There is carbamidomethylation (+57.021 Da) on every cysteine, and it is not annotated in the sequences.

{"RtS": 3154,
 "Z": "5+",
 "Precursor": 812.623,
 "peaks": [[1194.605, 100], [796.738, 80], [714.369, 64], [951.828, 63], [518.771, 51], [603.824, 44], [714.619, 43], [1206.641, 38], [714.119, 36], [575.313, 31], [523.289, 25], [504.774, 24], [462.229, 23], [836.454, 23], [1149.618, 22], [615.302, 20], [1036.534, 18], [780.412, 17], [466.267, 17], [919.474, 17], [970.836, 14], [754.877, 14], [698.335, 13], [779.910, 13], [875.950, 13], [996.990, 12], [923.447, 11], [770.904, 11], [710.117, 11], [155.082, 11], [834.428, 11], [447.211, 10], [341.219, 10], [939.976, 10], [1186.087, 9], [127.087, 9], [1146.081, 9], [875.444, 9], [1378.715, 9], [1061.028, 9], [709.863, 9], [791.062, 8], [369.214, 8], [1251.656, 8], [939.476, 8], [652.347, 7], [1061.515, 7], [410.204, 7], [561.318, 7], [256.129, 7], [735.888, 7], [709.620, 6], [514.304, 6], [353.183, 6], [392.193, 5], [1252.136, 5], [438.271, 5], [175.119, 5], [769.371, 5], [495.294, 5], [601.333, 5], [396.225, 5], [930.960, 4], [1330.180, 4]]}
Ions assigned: 175.12: y1, 514.30: y4, 601.33: y5, 698.34: y12++, 754.88: y13++, 875.44: y15++, 939.48: y16++, 996.99: y17++, 1061.03: y18++, 1146.08: y20++, 1194.61: y21++, 796.74: y21+++, 834.43: y22+++, 1330.18: y24++, 1378.72: y25++, 919.47: y25+++, 951.83: y26+++, 970.84: y27+++, 447.21: b4, 615.30: b6, 769.37: b8, 923.45: b10, 462.23: b10++, 1036.53: b11, 518.77: b11++, 1149.62: b12, 575.31: b12++, 1206.64: b13, 603.82: b13++, 652.35: b14++, 779.91: b17++, 836.45: b18++, 930.96: y16-NH3++, 1186.09: y21-NH3++, 155.08: b2-H2O, 770.90: b17-H2O++, 256.13: PSA internal, 341.22: GLLG internal, 353.18: PPSA internal, 369.21: PSAI internal, 396.23: PGLQ internal, 438.27: PGLLG internal, 466.27: PPSAI internal, 523.29: PSAIPG internal, 780.41: b17++ isotope, 875.95: y15++ isotope, 939.98: y16++ isotope
Best match: ATHHPAPGPGLLGPPSAIPGLQN(deam)QQLLGERGEEHSPLER, 55%; ATHHPAPGPGLLGPPSAIPGLQNQQ(deam)LLGERGEEHSPLER, 25%; ATHHPAPGPGLLGPPSAIPGLQNQ(deam)QLLGERGEEHSPLER, 20%
Positional isomers that this scan does not fully resolve.
From protein: Voltage-dependent L-type calcium channel subunit beta-3 (CACNB3, P54284); Position in protein: 359-397

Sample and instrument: This one is from Homo sapiens. Proteolytic enzyme: trypsin. Precursor fragmentation: HCD.